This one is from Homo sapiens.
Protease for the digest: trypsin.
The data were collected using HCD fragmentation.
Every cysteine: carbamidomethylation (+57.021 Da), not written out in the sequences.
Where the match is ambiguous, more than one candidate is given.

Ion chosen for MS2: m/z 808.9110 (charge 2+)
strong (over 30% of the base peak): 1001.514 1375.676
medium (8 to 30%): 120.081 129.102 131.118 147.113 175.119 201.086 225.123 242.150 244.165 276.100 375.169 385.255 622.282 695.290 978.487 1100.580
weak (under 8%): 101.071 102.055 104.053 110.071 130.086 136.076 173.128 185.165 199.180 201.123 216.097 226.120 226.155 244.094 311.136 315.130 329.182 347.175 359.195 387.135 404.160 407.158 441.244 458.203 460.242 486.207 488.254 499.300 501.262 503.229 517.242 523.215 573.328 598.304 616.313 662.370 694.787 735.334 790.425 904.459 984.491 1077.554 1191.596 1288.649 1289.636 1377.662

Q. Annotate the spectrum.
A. y1 +R at 175.12, y3 +PL at 385.26, y4 +N at 499.30, y6 +QY at 790.43, y7 +N at 904.46, y8 +P at 1001.51, y8^2 at 501.26, y9 +V at 1100.58, y11 +GM at 1288.65, y12 +S at 1375.68, b2 +LQ at 242.15, b3 +S at 329.18, b5 +GM at 517.24, b6 +V at 616.31, y8-NH3 at 984.49, b2-NH3 at 225.12, b6-H2O at 598.30, internal QS at 216.10, internal SGM at 276.10, internal YNP at 375.17, internal QSGM at 404.16, imm(Q) at 101.07, imm(M) at 104.05, imm(Y) at 136.08

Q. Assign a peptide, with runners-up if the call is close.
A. LQSGMVPNQYNPLR, near certain

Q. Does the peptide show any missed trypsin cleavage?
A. No missed sites.